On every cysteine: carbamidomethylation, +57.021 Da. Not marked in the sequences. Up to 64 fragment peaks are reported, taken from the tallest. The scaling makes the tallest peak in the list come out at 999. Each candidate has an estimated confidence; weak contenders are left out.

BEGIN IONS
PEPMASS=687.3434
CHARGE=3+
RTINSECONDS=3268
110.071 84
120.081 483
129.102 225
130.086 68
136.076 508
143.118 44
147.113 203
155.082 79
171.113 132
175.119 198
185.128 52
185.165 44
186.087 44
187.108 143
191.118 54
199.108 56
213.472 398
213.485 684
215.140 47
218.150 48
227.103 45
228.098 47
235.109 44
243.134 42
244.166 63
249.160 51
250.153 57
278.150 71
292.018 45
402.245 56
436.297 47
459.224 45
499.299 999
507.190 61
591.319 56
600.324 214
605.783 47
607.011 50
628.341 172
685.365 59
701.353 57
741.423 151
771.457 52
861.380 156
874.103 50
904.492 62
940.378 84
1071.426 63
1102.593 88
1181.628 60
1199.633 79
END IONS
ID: DVGPTPMYPPTYLEPGIGR (90%)
Modifications: none
Molecular formula: C94H142N22O28S
Precursor mass error: -0.0 ppm
Explained intensity: 52%
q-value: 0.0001
Measured neutral mass: 2059.008 Da
Residues whose order the peaks leave open: D1-Y8, P10-T11, G16-G18
Assignments: 136.08: immonium Y; 143.12: internal GI-CO; 155.08: internal GP; 171.11: internal GI; 175.12: y1; 187.11: a2; 199.11: internal PT; 215.14: internal LE-CO; 227.10: internal EP; 243.13: internal LE; 250.15: y5++; 402.25: y4; 459.22: internal YPPT; 499.30: y5; 591.32: y11-H2O++; 600.32: y11++; 628.34: y6; 701.35: internal PPTYLE; 741.42: y7; 861.38: b8; 904.49: y8; 1102.59: y10; 1181.63: y11-H2O; 1199.63: y11

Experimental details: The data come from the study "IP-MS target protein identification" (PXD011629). Antibody cross-linked to CNBr-activated Sepharose 4B, pull-down from membrane or nuclear extracts; target band excised from Coomassie-stained SDS-PAGE, in-gel digested; LC-MS/MS on Q Exactive or LTQ Orbitrap Velos. Sample details: material: SDS-PAGE gel band of immunoprecipitate; treatment: immunoprecipitation with monoclonal antibody; extract: antibody pull-down, in-gel digest. Peptides were produced with trypsin as the protease. Fragmentation: HCD.